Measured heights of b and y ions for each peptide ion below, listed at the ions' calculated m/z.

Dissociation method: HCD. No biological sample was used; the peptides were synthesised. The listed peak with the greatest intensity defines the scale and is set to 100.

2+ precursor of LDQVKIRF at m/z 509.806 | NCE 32
m/z: 166.0863 | I: 16 <y1>
m/z: 229.1183 | I: 22 <b2>
m/z: 322.1874 | I: 23 <y2>
m/z: 357.1768 | I: 46 <b3>
m/z: 395.7503 | I: 20 <y6^2>
m/z: 427.2664 | I: 16 <b7^2>
m/z: 435.2714 | I: 37 <y3>
m/z: 453.2638 | I: 77 <y7^2>
m/z: 456.2453 | I: 10 <b4>
m/z: 563.3664 | I: 100 <y4>
m/z: 662.4348 | I: 81 <y5>
m/z: 790.4934 | I: 44 <y6>
m/z: 905.5203 | I: 57 <y7>

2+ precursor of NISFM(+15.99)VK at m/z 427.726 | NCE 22
m/z: 147.1128 | I: 3 <y1>
m/z: 228.1343 | I: 22 <b2>
m/z: 246.1812 | I: 2 <y2>
m/z: 315.1663 | I: 5 <b3>
m/z: 370.7042 | I: 6 <y6^2>
m/z: 393.2166 | I: 4 <y3>
m/z: 540.2850 | I: 17 <y4>
m/z: 627.3171 | I: 100 <y5>
m/z: 740.4011 | I: 2 <y6>

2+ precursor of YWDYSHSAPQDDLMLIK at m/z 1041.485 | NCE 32
m/z: 147.1128 | I: 43 <y1>
m/z: 260.1969 | I: 55 <y2>
m/z: 350.1499 | I: 61 <b2>
m/z: 373.2809 | I: 34 <y3>
m/z: 465.1768 | I: 2 <b3>
m/z: 504.3214 | I: 23 <y4>
m/z: 617.4055 | I: 26 <y5>
m/z: 715.2722 | I: 2 <b5>
m/z: 732.4324 | I: 19 <y6>
m/z: 733.2864 | I: 100 <b12^2>
m/z: 789.8284 | I: 45 <b13^2>
m/z: 847.4594 | I: 8 <y7>
m/z: 855.3486 | I: 14 <b14^2>
m/z: 866.9142 | I: 24 <y15^2>
m/z: 911.8907 | I: 5 <b15^2>
m/z: 959.9538 | I: 10 <y16^2>
m/z: 968.4327 | I: 2 <b16^2>
m/z: 1235.5116 | I: 5 <b10>
m/z: 1350.5386 | I: 9 <b11>
m/z: 1465.5656 | I: 46 <b12>
m/z: 1578.6495 | I: 32 <b13>
m/z: 1709.6901 | I: 30 <b14>
m/z: 1732.8210 | I: 5 <y15>
m/z: 1822.7742 | I: 16 <b15>
m/z: 1935.8582 | I: 5 <b16>

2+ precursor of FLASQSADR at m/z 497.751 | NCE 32
m/z: 175.1190 | I: 9 <y1>
m/z: 261.1598 | I: 33 <b2>
m/z: 288.6404 | I: 1 <y5^2>
m/z: 290.1459 | I: 1 <y2>
m/z: 332.1565 | I: 2 <y6^2>
m/z: 332.1969 | I: 5 <b3>
m/z: 448.2150 | I: 14 <y4>
m/z: 576.2736 | I: 8 <y5>
m/z: 663.3057 | I: 35 <y6>
m/z: 734.3428 | I: 100 <y7>
m/z: 847.4268 | I: 9 <y8>

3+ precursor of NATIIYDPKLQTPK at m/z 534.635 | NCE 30
m/z: 186.0873 | I: 39 <b2>
m/z: 287.1350 | I: 10 <b3>
m/z: 345.2133 | I: 30 <y3>
m/z: 357.7291 | I: 3 <y6^2>
m/z: 400.2191 | I: 4 <b4>
m/z: 406.2554 | I: 100 <y7^2>
m/z: 463.7689 | I: 5 <y8^2>
m/z: 473.2718 | I: 7 <y4>
m/z: 545.3006 | I: 24 <y9^2>
m/z: 586.3559 | I: 11 <y5>
m/z: 601.8426 | I: 44 <y10^2>
m/z: 658.3846 | I: 21 <y11^2>
m/z: 708.9085 | I: 32 <y12^2>
m/z: 714.4509 | I: 5 <y6>
m/z: 728.3958 | I: 2 <b13^2>
m/z: 744.4271 | I: 6 <y13^2>
m/z: 811.5036 | I: 43 <y7>
m/z: 926.5306 | I: 14 <y8>
m/z: 1089.5939 | I: 21 <y9>
m/z: 1202.6780 | I: 10 <y10>

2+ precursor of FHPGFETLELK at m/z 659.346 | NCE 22
m/z: 260.1969 | I: 3 <y2>
m/z: 285.1346 | I: 76 <b2>
m/z: 517.2819 | I: 6 <y9^2>
m/z: 585.8113 | I: 5 <y10^2>
m/z: 936.5037 | I: 2 <y8>
m/z: 1033.5564 | I: 100 <y9>
m/z: 1058.4941 | I: 3 <b9>
m/z: 1171.5782 | I: 1 <b10>

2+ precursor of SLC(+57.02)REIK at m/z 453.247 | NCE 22
m/z: 147.1128 | I: 34 <y1>
m/z: 201.1234 | I: 13 <b2>
m/z: 260.1969 | I: 69 <y2>
m/z: 323.6525 | I: 5 <b5^2>
m/z: 353.1892 | I: 9 <y5^2>
m/z: 361.1540 | I: 1 <b3>
m/z: 380.1945 | I: 3 <b6^2>
m/z: 409.7313 | I: 6 <y6^2>
m/z: 517.2551 | I: 3 <b4>
m/z: 545.3406 | I: 4 <y4>
m/z: 646.2977 | I: 100 <b5>
m/z: 705.3712 | I: 37 <y5>
m/z: 759.3818 | I: 56 <b6>

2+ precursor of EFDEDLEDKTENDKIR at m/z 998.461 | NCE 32
m/z: 175.1190 | I: 59 <y1>
m/z: 277.1183 | I: 13 <b2>
m/z: 288.2030 | I: 19 <y2>
m/z: 392.1452 | I: 22 <b3>
m/z: 416.2980 | I: 98 <y3>
m/z: 502.2802 | I: 13 <y8^2>
m/z: 521.1878 | I: 12 <b4>
m/z: 531.3250 | I: 16 <y4>
m/z: 559.7936 | I: 16 <y9^2>
m/z: 624.3149 | I: 12 <y10^2>
m/z: 636.2148 | I: 36 <b5>
m/z: 645.3679 | I: 42 <y5>
m/z: 680.8570 | I: 53 <y11^2>
m/z: 738.3704 | I: 33 <y12^2>
m/z: 749.2988 | I: 16 <b6>
m/z: 774.4105 | I: 46 <y6>
m/z: 802.8917 | I: 56 <y13^2>
m/z: 860.4052 | I: 41 <y14^2>
m/z: 875.4581 | I: 100 <y7>
m/z: 878.3414 | I: 9 <b7>
m/z: 933.9395 | I: 19 <y15^2>
m/z: 993.3683 | I: 10 <b8>
m/z: 1003.5531 | I: 90 <y8>
m/z: 1118.5801 | I: 89 <y9>
m/z: 1121.4634 | I: 2 <b9>
m/z: 1222.5110 | I: 5 <b10>
m/z: 1247.6227 | I: 70 <y10>
m/z: 1351.5536 | I: 4 <b11>
m/z: 1360.7067 | I: 33 <y11>
m/z: 1465.5966 | I: 2 <b12>
m/z: 1475.7336 | I: 23 <y12>
m/z: 1580.6234 | I: 8 <b13>
m/z: 1604.7762 | I: 5 <y13>
m/z: 1708.7184 | I: 2 <b14>
m/z: 1821.8025 | I: 4 <b15>

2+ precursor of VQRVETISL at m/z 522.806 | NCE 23
m/z: 132.1019 | I: 15 <y1>
m/z: 219.1339 | I: 100 <y2>
m/z: 228.1343 | I: 3 <b2>
m/z: 332.2180 | I: 4 <y3>
m/z: 357.2007 | I: 6 <b6^2>
m/z: 384.2354 | I: 3 <b3>
m/z: 413.7427 | I: 12 <b7^2>
m/z: 433.2657 | I: 3 <y4>
m/z: 457.2587 | I: 34 <b8^2>
m/z: 483.3038 | I: 2 <b4>
m/z: 612.3464 | I: 10 <b5>
m/z: 713.3940 | I: 22 <b6>
m/z: 817.4778 | I: 5 <y7>
m/z: 826.4781 | I: 99 <b7>
m/z: 913.5101 | I: 20 <b8>
m/z: 945.5364 | I: 1 <y8>

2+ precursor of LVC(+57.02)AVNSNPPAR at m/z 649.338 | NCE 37
m/z: 175.1190 | I: 18 <y1>
m/z: 213.1598 | I: 24 <b2>
m/z: 246.1561 | I: 3 <y2>
m/z: 343.2088 | I: 13 <y3>
m/z: 373.1904 | I: 25 <b3>
m/z: 440.2616 | I: 100 <y4>
m/z: 444.2275 | I: 9 <b4>
m/z: 554.3045 | I: 18 <y5>
m/z: 641.3365 | I: 32 <y6>
m/z: 755.3795 | I: 94 <y7>
m/z: 854.4479 | I: 70 <y8>
m/z: 925.4850 | I: 57 <y9>
m/z: 1085.5156 | I: 83 <y10>
m/z: 1184.5841 | I: 3 <y11>

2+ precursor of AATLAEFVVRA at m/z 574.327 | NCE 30
m/z: 143.0815 | I: 10 <b2>
m/z: 244.1292 | I: 28 <b3>
m/z: 246.1561 | I: 9 <y2>
m/z: 345.2245 | I: 10 <y3>
m/z: 357.2133 | I: 7 <b4>
m/z: 428.2504 | I: 6 <b5>
m/z: 444.2929 | I: 15 <y4>
m/z: 503.2900 | I: 2 <y9^2>
m/z: 529.8033 | I: 4 <b10^2>
m/z: 557.2930 | I: 2 <b6>
m/z: 591.3613 | I: 32 <y5>
m/z: 720.4039 | I: 54 <y6>
m/z: 791.4410 | I: 100 <y7>
m/z: 904.5251 | I: 25 <y8>
m/z: 1005.5728 | I: 12 <y9>